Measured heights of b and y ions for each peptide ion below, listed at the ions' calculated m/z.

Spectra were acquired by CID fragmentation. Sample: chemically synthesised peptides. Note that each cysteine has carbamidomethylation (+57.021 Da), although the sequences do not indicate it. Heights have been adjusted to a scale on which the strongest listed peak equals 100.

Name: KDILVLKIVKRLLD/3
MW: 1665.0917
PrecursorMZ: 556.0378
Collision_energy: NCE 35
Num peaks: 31
244.129 1 b2
247.129 1 y2
285.186 1 b5^2+
357.213 1 b3
360.213 1 y3
372.242 2 y6^2+
405.776 1 b7^2+
428.784 7 y7^2+
462.318 4 b8^2+
470.297 3 b4
492.832 3 y8^2+
511.852 23 b9^2+
516.314 8 y4
549.374 2 y9^2+
569.366 2 b5
598.908 9 y10^2+
644.409 6 y5
655.450 15 y11^2+
682.450 4 b6
710.492 2 b12^2+
711.992 37 y12^2+
743.477 7 y6
769.506 100 y13^2+
810.545 3 b7
856.561 5 y7
923.629 1 b8
984.656 1 y8
1022.697 1 b9
1097.740 1 y9
1196.809 1 y10
1309.893 1 y11

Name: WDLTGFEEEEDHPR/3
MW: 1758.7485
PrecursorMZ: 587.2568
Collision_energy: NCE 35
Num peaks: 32
175.119 1 y1
205.119 3 y3^2+
262.632 1 y4^2+
272.172 11 y2
302.114 24 b2
327.154 1 y5^2+
391.675 3 y6^2+
409.231 5 y3
415.198 7 b3
456.196 11 y7^2+
516.245 5 b4
524.258 4 y4
573.267 2 b5
594.252 20 y9^2+
622.763 51 y10^2+
653.300 5 y5
673.286 70 y11^2+
729.828 100 y12^2+
744.799 2 b12^2+
782.343 3 y6
787.342 81 y13^2+
793.326 2 b13^2+
849.378 1 b7
911.385 3 y7
978.420 1 b8
1040.428 1 y8
1107.463 1 b9
1187.496 1 y9
1236.505 1 b10
1244.518 1 y10
1345.566 1 y11
1351.532 1 b11

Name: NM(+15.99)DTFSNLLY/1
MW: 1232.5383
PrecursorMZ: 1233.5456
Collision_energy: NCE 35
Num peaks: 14
377.113 1 b3
408.249 1 y3
478.160 3 b4
522.292 1 y4
609.324 2 y5
625.229 5 b5
712.261 5 b6
756.393 6 y6
826.304 9 b7
857.440 5 y7
939.388 61 b8
972.467 4 y8
1052.472 100 b9
1119.503 2 y9

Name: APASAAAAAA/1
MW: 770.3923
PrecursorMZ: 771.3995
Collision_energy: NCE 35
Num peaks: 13
240.134 1 b3
303.166 1 y4
327.166 2 b4
374.203 1 y5
398.203 7 b5
445.241 1 y6
469.241 14 b6
532.273 1 y7
540.278 33 b7
603.310 1 y8
611.315 79 b8
682.352 100 b9
700.362 1 y9

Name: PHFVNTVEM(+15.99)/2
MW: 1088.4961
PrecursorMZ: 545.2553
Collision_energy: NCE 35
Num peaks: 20
166.053 17 y1
235.119 9 b2
241.132 1 b4^2+
295.096 44 y2
298.153 1 b5^2+
348.677 1 b6^2+
382.187 5 b3
394.164 19 y3
398.211 2 b7^2+
462.732 8 b8^2+
481.256 23 b4
495.212 18 y4
595.299 19 b5
609.255 19 y5
696.346 19 b6
708.323 4 y6
795.415 100 b7
855.392 3 y7
924.457 67 b8
992.451 1 y8

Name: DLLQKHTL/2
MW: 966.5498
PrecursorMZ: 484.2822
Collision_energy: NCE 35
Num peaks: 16
229.118 16 b2
233.150 15 y2
313.685 6 y5^2+
342.202 7 b3
368.211 9 b6^2+
370.208 56 y3
370.227 56 y6^2+
418.735 90 b7^2+
426.769 100 y7^2+
470.261 11 b4
498.303 12 y4
598.356 2 b5
626.362 19 y5
735.415 3 b6
739.446 17 y6
836.462 5 b7

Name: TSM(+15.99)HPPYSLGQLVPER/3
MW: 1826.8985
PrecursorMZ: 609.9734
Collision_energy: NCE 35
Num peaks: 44
175.119 1 y1
189.087 1 b2
201.111 2 y3^2+
237.094 1 b4^2+
250.645 1 y4^2+
304.162 1 y2
307.187 1 y5^2+
334.147 1 b6^2+
336.122 1 b3
371.216 4 y6^2+
399.727 4 y7^2+
401.214 97 y3
415.679 2 b7^2+
456.269 4 y8^2+
459.195 2 b8^2+
473.181 4 b4
499.785 2 y9^2+
500.283 85 y4
515.737 16 b9^2+
544.247 8 b10^2+
570.234 1 b5
581.317 7 y10^2+
613.367 2 y5
629.843 1 y11^2+
664.819 99 b12^2+
667.287 1 b6
678.370 7 y12^2+
714.353 100 b13^2+
741.425 15 y6
746.899 2 y13^2+
762.879 1 b14^2+
798.447 17 y7
820.417 3 y14^2+
827.401 5 b15^2+
830.350 6 b7
863.933 1 y15^2+
911.531 1 y8
917.382 7 b8
998.563 1 y9
1030.466 12 b9
1087.488 6 b10
1215.546 3 b11
1328.630 1 b12
1427.699 1 b13

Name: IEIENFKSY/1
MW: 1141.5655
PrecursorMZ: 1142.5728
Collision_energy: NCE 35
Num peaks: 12
356.218 4 b3
397.208 8 y3
485.261 4 b4
544.277 9 y4
599.304 8 b5
658.320 17 y5
746.372 60 b6
787.362 10 y6
874.467 20 b7
900.446 36 y7
961.499 100 b8
1029.489 1 y8

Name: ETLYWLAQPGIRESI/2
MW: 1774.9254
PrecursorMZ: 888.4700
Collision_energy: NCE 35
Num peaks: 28
344.182 1 b3
348.177 1 y3
450.251 1 y8^2+
504.278 18 y4
507.245 2 b4
617.362 2 y5
635.351 1 y11^2+
674.383 2 y6
693.324 4 b5
714.885 2 b12^2+
716.883 1 y12^2+
771.436 100 y7
773.425 10 y13^2+
779.407 6 b13^2+
806.408 9 b6
822.923 14 b14^2+
823.949 7 y14^2+
877.445 7 b7
899.495 12 y8
970.532 15 y9
1005.504 41 b8
1083.616 10 y10
1102.557 1 b9
1159.578 1 b10
1269.695 6 y11
1272.662 8 b11
1428.763 2 b12
1432.758 1 y12